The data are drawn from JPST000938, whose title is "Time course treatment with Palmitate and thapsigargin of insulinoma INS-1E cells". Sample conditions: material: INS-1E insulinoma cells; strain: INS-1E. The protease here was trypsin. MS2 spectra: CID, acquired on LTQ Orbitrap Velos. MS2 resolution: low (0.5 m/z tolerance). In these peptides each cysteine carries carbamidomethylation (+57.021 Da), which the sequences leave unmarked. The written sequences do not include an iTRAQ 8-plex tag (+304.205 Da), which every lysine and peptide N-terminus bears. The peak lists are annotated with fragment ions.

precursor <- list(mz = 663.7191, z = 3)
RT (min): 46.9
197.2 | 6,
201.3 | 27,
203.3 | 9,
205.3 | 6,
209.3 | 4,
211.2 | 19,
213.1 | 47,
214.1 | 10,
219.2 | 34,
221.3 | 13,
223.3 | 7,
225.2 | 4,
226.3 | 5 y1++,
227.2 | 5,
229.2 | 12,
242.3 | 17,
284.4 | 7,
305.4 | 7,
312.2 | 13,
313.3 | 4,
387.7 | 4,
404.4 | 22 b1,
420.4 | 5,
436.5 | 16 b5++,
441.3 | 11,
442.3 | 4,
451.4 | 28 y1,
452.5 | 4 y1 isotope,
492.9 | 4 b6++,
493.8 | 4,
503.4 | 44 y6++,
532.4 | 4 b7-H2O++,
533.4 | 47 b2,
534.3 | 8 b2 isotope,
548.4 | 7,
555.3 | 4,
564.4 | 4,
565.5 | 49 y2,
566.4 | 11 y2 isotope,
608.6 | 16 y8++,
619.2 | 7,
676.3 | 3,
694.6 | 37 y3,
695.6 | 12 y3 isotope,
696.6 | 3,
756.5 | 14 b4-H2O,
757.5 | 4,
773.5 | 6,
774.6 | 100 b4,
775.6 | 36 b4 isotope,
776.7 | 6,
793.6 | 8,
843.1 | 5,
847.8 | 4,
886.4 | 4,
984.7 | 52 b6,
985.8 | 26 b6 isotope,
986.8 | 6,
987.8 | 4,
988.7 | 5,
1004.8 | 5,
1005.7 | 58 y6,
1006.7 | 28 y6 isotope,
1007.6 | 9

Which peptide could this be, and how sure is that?
VEIQPLPDVENK (99%)

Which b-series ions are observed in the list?
b1, b2, b4, b5 and b6.

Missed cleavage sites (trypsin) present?
No.

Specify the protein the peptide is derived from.
MAP7 domain-containing protein 2 (Map7d2, D4A4L4, Rattus norvegicus), residues 598 to 609.